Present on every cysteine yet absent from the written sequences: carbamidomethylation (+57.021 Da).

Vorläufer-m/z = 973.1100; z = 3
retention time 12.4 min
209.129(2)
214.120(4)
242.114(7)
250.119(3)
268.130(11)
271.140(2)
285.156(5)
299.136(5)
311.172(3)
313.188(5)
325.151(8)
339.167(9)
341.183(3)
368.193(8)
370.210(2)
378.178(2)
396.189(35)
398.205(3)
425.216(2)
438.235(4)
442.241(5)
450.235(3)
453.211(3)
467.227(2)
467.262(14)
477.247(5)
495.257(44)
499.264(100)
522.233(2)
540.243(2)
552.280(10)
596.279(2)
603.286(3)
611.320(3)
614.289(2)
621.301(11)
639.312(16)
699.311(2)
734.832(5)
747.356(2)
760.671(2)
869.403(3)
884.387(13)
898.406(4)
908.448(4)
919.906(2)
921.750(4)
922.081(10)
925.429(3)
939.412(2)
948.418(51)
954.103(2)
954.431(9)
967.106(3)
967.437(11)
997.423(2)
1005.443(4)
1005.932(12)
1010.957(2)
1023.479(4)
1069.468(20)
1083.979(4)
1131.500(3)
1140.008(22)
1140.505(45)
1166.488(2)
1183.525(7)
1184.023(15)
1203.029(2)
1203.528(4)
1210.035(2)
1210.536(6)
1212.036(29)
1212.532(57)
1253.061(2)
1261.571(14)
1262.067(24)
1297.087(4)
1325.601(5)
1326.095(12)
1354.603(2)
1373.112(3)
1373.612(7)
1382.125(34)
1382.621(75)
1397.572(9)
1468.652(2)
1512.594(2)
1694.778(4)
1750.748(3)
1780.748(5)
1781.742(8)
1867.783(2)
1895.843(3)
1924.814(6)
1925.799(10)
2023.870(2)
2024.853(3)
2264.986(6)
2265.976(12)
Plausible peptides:
  GPP(ox)GAVGSP(ox)GVNGAP(ox)GEAGRDGNP(ox)GNDGPP(ox)GR (0.70)
Measured neutral mass: 2916.308 Da
Explained peaks: 214.120 is internal VN, 242.114 is internal P(ox)GA, 250.119 is b3-H2O, 268.130 is b3, 271.140 is internal GVN, 285.156 is internal GAVG, 299.136 is y6-NH3²⁺, 325.151 is b4, 339.167 is internal PP(ox)GA, 341.183 is internal P(ox)GAV, 368.193 is a5, 378.178 is b5-H2O, 396.189 is b5, 398.205 is internal P(ox)GAVG, 425.216 is y4-NH3, 438.235 is internal PP(ox)GAV, 442.241 is y4, 467.262 is a6, 477.247 is b6-H2O, 495.257 is b6, 499.264 is y5, 552.280 is b7, 596.279 is y6-H2O, 611.320 is a8, 614.289 is y6, 621.301 is b8-H2O, 639.312 is b8, 699.311 is y14²⁺, 734.832 is y15²⁺, 884.387 is y18²⁺, 898.406 is y9, 908.448 is b11, 919.906 is y19²⁺, 921.750 is y30³⁺, 922.081 is y30³⁺ isotope, 939.412 is y20-H2O²⁺, 948.418 is y20²⁺, 954.103 is y31³⁺, 967.106 is precursor-H2O³⁺, 967.437 is precursor-NH3³⁺, 1005.443 is y21²⁺, 1069.468 is y11, 1131.500 is y24-NH3²⁺, 1140.008 is y24²⁺, 1140.505 is y24²⁺ isotope, 1166.488 is y12-H2O, 1183.525 is y25²⁺, 1184.023 is y25²⁺ isotope, 1203.029 is y26-H2O²⁺, 1203.528 is y26-NH3²⁺, 1210.035 is b27²⁺, 1210.536 is b27²⁺ isotope, 1212.036 is y26²⁺, 1212.532 is y26²⁺ isotope, 1253.061 is y27-NH3²⁺, 1261.571 is y27²⁺, 1262.067 is y27²⁺ isotope, 1297.087 is y28²⁺, 1325.601 is y29²⁺, 1326.095 is y29²⁺ isotope, 1373.112 is y30-H2O²⁺, 1373.612 is y30-NH3²⁺, 1382.125 is y30²⁺, 1382.621 is y30²⁺ isotope, 1468.652 is y15, 1750.748 is y18-NH3, 1895.843 is y20

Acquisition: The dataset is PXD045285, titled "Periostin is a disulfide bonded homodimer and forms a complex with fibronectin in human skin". The sample analysed here came from Homo sapiens. Digestion protease: trypsin. Run on Orbitrap Eclipse, fragmented with HCD.